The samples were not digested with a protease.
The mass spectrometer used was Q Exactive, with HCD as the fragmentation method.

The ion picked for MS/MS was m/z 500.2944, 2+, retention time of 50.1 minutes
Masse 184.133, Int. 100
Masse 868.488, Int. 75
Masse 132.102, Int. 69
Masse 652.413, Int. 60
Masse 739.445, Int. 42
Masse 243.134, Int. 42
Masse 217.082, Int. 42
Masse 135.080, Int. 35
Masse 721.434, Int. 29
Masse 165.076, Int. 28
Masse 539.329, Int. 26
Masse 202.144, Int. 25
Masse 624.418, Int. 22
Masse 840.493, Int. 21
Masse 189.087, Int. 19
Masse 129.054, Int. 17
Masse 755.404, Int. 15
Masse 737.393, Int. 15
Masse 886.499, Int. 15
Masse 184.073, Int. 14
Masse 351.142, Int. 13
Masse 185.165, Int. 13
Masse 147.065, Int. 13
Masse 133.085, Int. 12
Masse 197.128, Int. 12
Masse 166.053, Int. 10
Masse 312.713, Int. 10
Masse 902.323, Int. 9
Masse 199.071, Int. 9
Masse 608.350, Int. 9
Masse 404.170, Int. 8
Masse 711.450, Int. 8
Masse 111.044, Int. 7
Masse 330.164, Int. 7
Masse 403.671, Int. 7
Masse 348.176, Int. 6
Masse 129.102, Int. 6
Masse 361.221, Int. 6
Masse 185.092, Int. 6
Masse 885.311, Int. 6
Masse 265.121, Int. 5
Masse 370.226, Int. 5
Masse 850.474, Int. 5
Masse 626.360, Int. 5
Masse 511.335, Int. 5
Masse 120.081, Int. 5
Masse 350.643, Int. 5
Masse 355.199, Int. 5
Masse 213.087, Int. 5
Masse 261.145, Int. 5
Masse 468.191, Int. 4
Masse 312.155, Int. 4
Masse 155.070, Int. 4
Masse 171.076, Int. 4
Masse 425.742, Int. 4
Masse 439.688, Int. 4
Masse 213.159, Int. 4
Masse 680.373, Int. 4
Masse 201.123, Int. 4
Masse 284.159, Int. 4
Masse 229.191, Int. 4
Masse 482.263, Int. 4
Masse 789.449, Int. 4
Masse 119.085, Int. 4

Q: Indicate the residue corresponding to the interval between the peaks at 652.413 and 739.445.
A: They sit 87.032 apart, and that matches serine (S) (residue mass 87.032).

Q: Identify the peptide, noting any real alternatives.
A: LPRTAISEL (0.99)

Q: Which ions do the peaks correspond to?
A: 132.102 (y1); 189.087 (int. SE-CO); 199.071 (int. SE-H2O); 201.123 (int. IS); 217.082 (int. SE); 243.134 (y2-H2O); 261.145 (y2); 330.164 (y3-H2O); 348.176 (y3); 361.221 (b7-H2O++); 370.226 (b7++); 425.742 (b8-H2O++); 511.335 (a5); 539.329 (b5); 624.418 (a6); 626.360 (int. PRTAIS); 652.413 (b6); 711.450 (a7); 721.434 (b7-H2O); 739.445 (b7); 789.449 (y7); 840.493 (a8); 850.474 (b8-H2O); 868.488 (b8); 886.499 (y8)

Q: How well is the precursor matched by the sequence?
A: Calc. m/z 500.2953, error -1.8 ppm.

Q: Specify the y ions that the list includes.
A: y1, y2, y3, y7 and y8.

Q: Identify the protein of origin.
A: NAD-dependent protein deacetylase sirtuin-7 (SIRT7, Q9NRC8), residues 178 to 186.

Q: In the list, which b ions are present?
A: b5, b6, b7 and b8.